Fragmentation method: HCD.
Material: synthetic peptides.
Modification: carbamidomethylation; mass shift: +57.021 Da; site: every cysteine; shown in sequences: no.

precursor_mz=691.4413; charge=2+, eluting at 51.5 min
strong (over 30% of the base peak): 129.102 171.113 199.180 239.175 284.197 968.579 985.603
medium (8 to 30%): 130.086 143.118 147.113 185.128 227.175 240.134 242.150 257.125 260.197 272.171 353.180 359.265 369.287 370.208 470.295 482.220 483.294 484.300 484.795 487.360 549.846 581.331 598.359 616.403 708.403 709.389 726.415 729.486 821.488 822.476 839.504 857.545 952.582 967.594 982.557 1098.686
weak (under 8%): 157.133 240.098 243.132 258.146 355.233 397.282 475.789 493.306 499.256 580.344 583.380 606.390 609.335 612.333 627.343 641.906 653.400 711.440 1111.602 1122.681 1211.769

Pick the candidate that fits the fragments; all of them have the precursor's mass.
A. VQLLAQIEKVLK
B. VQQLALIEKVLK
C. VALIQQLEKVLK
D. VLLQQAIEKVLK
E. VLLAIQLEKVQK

C
Matching the b and y ions to the spectrum gives 10 for A, 9 for B, 19 for C, 9 for D and 5 for E.

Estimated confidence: 0.99
Peak labels: {"129.10": "y1-H2O", "130.09": "y1-NH3", "143.12": "a2", "147.11": "y1", "157.13": "int AL-CO", "171.11": "b2", "185.13": "int AL", "199.18": "int LI-CO", "227.18": "int LI", "240.13": "int EK-H2O", "242.15": "int IQ", "243.13": "int LE", "257.13": "int QQ", "258.15": "int EK", "260.20": "y2", "284.20": "b3", "355.23": "int LIQ", "359.27": "y3", "369.29": "a4", "370.21": "int IQQ", "397.28": "b4", "470.30": "int LEKV", "483.29": "int LIQQ", "484.30": "y8-H2O(2+)", "484.80": "y8-NH3(2+)", "487.36": "y4", "493.31": "y8(2+)", "549.85": "y9(2+)", "606.39": "y10(2+)", "616.40": "y5", "641.91": "y11(2+)", "653.40": "b6", "729.49": "y6", "857.55": "y7", "967.59": "y8-H2O", "968.58": "y8-NH3", "985.60": "y8", "1098.69": "y9", "1122.68": "b10", "1211.77": "y10"}